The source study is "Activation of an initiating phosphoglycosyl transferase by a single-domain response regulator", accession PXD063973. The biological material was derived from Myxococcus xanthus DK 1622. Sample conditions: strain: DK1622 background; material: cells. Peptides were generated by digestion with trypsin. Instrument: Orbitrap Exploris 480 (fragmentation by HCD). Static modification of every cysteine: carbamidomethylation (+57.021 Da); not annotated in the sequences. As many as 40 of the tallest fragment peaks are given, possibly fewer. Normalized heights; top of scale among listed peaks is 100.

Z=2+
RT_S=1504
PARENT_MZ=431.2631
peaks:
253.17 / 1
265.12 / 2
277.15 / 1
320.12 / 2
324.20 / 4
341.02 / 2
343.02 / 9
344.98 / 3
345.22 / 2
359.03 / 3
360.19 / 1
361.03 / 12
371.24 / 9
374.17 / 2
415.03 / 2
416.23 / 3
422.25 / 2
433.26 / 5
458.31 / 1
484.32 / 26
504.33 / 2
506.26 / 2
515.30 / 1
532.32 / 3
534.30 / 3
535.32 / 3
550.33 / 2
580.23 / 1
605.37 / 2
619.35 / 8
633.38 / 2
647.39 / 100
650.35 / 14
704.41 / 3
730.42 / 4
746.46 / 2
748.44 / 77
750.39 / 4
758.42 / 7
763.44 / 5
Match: ITYLRVP, probability 0.99
Molecular formula: C41H68N10O10
Precursor mass error: -0.4 ppm
Intensity explained: 70%
Cleavages seen: 5 of 6
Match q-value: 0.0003
Precursor neutral mass: 860.512 Da
Specificity: one end was not made by the enzyme
Residues whose order the peaks leave open: T2-Y3
Identified fragments:
m/z 371.24: y3
m/z 484.32: y4
m/z 748.44: y6
m/z 647.39: b5
m/z 324.20: b5 2+
m/z 746.46: b6
m/z 730.42: y6-H2O
m/z 360.19: b3-H2O
m/z 422.25: parent-H2O 2+
m/z 265.12: internal-TY
m/z 277.15: internal-YL
m/z 532.32: internal-YLRV
m/z 534.30: internal-TYLR